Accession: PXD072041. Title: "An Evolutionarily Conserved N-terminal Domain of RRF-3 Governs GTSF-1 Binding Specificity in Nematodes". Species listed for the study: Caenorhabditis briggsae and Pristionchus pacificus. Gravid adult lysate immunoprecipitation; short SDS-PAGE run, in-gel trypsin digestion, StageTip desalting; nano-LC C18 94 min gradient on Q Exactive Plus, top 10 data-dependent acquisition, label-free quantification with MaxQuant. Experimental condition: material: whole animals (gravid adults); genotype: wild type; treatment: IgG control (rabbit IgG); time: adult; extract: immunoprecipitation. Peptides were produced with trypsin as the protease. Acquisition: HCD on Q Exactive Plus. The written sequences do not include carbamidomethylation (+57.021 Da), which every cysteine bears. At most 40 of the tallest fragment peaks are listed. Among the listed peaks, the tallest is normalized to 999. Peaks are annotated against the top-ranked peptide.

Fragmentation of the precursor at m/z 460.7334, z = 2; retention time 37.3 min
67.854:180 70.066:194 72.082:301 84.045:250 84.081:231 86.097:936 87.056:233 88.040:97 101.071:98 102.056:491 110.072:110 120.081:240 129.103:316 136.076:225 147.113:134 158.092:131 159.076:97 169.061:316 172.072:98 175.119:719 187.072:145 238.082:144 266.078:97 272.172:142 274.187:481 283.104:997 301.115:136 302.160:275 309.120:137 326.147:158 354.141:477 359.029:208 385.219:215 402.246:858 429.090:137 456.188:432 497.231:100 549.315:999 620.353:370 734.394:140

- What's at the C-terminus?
  R, arginine.

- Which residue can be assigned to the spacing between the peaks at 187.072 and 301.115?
  Peak-to-peak difference 114.043; matches asparagine (N), residue mass 114.043.

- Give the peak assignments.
  y1 +R (175.12), y2 +V (274.19), y3 +Q (402.25), y4 +F (549.32), y5 +A (620.35), y6 +N (734.39), b2 +EG (187.07), b3 +N (301.12), y1-NH3 (158.09), y3-NH3 (385.22), b2-H2O (169.06), b3-H2O (283.10), b4-H2O (354.14), a1 (102.06), a2 (159.08), GN internal (172.07), immonium V (72.08), immonium E-H2O (84.05), immonium N (87.06), immonium Q (101.07), immonium F (120.08)

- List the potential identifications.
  {"EGNAFQVR": "99%"}